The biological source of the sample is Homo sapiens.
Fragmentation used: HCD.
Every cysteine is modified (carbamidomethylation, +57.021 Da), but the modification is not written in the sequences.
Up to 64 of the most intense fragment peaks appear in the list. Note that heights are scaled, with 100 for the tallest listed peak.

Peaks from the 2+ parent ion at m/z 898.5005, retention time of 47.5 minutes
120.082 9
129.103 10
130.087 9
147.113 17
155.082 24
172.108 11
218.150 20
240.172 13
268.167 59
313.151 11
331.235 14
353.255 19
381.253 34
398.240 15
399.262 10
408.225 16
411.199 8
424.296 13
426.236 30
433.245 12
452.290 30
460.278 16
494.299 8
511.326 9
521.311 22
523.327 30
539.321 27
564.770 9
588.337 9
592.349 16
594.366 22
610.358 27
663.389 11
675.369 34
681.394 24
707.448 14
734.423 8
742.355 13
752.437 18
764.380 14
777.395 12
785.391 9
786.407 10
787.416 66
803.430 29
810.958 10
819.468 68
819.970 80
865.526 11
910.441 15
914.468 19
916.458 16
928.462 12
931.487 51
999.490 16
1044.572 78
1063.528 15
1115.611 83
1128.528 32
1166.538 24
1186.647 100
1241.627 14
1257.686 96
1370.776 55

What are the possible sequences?
ASPGLLAAALQQSQELAK
Posterior probability: 99%
Could also be: -

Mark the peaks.
* 129.103 = y1-H2O
* 130.087 = y1-NH3
* 147.113 = y1
* 155.082 = internal PG
* 218.150 = y2
* 268.167 = internal PGL
* 313.151 = b4
* 331.235 = y3
* 381.253 = internal PGLL
* 398.240 = a5
* 408.225 = b5-H2O
* 426.236 = b5
* 452.290 = internal PGLLA
* 460.278 = y4
* 511.326 = a6
* 521.311 = b6-H2O
* 523.327 = internal PGLLAA
* 539.321 = b6
* 588.337 = y5
* 592.349 = b7-H2O
* 610.358 = b7
* 663.389 = b8-H2O
* 675.369 = y6
* 681.394 = b8
* 734.423 = b9-H2O
* 752.437 = b9
* 786.407 = y7-NH3
* 803.430 = y7
* 810.958 = y16-NH3++
* 819.468 = y16++
* 819.970 = y16++ M+1
* 914.468 = y8-NH3
* 931.487 = y8
* 1044.572 = y9
* 1115.611 = y10
* 1186.647 = y11
* 1257.686 = y12
* 1370.776 = y13

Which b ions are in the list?
b4, b5, b6, b7, b8 and b9.

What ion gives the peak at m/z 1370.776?
The annotation at m/z 1370.776 is y13, which stands for the last 13 residues (LAAALQQSQELAK), charge 1+.

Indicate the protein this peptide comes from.
Tetratricopeptide repeat protein 31 (TTC31, Q49AM3), residues 293 to 310.